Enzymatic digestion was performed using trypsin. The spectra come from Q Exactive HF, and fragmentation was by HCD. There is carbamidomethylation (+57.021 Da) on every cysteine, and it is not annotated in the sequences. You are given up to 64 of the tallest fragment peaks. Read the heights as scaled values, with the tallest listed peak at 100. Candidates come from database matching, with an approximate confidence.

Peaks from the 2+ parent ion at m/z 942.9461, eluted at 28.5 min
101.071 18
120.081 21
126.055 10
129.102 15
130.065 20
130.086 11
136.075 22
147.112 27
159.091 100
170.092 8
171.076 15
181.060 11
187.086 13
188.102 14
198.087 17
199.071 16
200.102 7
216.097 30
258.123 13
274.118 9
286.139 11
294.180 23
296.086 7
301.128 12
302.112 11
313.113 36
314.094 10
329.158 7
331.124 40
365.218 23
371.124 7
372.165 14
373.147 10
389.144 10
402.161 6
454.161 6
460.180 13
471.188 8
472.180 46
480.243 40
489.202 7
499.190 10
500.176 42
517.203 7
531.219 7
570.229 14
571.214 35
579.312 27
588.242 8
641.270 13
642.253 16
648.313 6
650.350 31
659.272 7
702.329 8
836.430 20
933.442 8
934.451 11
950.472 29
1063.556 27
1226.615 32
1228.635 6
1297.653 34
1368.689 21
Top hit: QSDWAAYLNWAVDAFK - secure, 99%
Elemental formula: C89H121N21O25
Calculated monoisotopic mass: 1883.8842 Da
Precursor mass error: -3.5 ppm
Explained intensity: 82%
Cleavages seen: 14 of 15
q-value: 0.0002
Fragment ions:
  147.112 y1
  294.180 y2
  365.218 y3
  480.243 y4
  579.312 y5
  650.350 y6
  836.430 y7
  950.472 y8
  1063.556 y9
  1226.615 y10
  1297.653 y11
  1368.689 y12
  216.097 b2
  331.124 b3
  517.203 b4
  588.242 b5
  659.272 b6
  129.102 y1-H2O
  130.086 y1-NH3
  933.442 y8-NH3
  198.087 b2-H2O
  199.071 b2-NH3
  313.113 b3-H2O
  314.094 b3-NH3
  499.190 b4-H2O
  500.176 b4-NH3
  570.229 b5-H2O
  571.214 b5-NH3
  641.270 b6-H2O
  642.253 b6-NH3
  101.071 a1
  188.102 a2
  258.123 int WA
  274.118 int DW-CO
  286.139 int AVD
  301.128 int NW
  302.112 int DW
  329.158 int WAA
  372.165 int NWA
  373.147 int DWA
  389.144 int SDW
  460.180 int SDWA
  120.081 imm F
  136.075 imm Y
  159.091 imm W